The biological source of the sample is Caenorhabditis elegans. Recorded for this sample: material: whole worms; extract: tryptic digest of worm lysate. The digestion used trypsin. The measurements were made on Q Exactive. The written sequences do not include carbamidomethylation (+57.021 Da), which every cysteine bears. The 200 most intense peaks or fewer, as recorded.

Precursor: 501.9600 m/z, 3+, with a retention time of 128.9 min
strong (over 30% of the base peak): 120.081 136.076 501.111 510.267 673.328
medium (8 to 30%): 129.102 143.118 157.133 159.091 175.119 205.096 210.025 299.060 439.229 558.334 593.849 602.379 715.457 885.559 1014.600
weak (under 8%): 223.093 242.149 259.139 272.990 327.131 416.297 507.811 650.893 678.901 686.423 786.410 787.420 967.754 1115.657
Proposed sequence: FGIATEGLLWLKR 99%
Elemental formula: C72H114N18O17
Mass error: -1.8 ppm
Matched intensity: 48%
Measured neutral mass: 1502.858 Da
Fragment annotation: y1+ = 175.119; y3+ = 416.297; y4+ = 602.379; y5+ = 715.457; y7+ = 885.559; y8+ = 1014.600; y8++ = 507.811; y9+ = 1115.657; y9++ = 558.334; y10++ = 593.849; y12++ = 678.901; b2+ = 205.096; GIA internal = 242.149; imm. F = 120.081; imm. W = 159.091